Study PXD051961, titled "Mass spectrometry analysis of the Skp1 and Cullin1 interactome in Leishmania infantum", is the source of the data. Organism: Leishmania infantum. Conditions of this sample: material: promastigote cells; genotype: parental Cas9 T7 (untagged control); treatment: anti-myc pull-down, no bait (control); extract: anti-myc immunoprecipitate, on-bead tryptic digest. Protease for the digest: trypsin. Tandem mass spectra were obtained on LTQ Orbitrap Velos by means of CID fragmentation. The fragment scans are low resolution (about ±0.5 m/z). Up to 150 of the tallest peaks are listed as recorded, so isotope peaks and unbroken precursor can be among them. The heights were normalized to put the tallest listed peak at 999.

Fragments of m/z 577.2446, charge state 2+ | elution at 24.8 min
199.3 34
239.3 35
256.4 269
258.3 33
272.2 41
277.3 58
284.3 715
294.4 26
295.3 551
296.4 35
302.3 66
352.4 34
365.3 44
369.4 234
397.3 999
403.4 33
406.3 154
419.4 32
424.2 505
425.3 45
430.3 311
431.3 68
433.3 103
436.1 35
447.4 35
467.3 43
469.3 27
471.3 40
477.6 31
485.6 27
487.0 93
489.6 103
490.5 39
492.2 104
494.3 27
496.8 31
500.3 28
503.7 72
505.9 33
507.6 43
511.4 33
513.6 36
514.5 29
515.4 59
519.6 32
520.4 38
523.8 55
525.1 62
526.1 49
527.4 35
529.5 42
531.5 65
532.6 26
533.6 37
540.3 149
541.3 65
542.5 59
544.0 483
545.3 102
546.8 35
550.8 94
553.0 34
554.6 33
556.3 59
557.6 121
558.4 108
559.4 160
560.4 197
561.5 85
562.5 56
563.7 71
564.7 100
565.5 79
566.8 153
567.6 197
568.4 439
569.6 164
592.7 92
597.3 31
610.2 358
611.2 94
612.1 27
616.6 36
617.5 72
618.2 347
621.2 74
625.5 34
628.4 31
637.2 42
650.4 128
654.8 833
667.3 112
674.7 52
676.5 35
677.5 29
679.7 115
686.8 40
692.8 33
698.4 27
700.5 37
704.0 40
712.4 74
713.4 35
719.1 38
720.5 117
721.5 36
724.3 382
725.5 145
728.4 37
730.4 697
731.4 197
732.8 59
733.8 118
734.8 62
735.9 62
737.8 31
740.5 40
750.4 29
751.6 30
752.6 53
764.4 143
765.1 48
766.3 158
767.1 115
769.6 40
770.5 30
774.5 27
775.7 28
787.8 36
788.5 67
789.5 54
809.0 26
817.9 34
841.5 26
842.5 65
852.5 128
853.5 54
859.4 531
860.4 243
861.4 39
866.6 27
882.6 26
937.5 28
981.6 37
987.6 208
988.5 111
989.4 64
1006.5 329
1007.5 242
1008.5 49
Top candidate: ATEQGGWEFE (secure)
Mods: none | Elemental formula: C51H68N12O19 | Error: +2.0 ppm | Intensity explained: 37% | Cleavages seen: 7 of 9 | Taxon: Leishmania infantum | Observed mass: 1152.475 Da | Residues whose order the peaks leave open: A1-E3
Fragment annotation:
  295.3 y_2
  424.2 y_3
  610.2 y_4
  667.3 y_5
  724.3 y_6
  852.5 y_7
  302.3 b_3
  430.3 b_4
  730.4 b_7
  859.4 b_8
  1006.5 b_9
  284.3 b_3-H2O
  469.3 b_5-H2O
  568.4 p-H2O²⁺
  425.3 y_3+i
  431.3 b_4+i
  611.2 y_4+i
  725.5 y_6+i
  731.4 b_7+i
  853.5 y_7+i
  860.4 b_8+i
  1007.5 b_9+i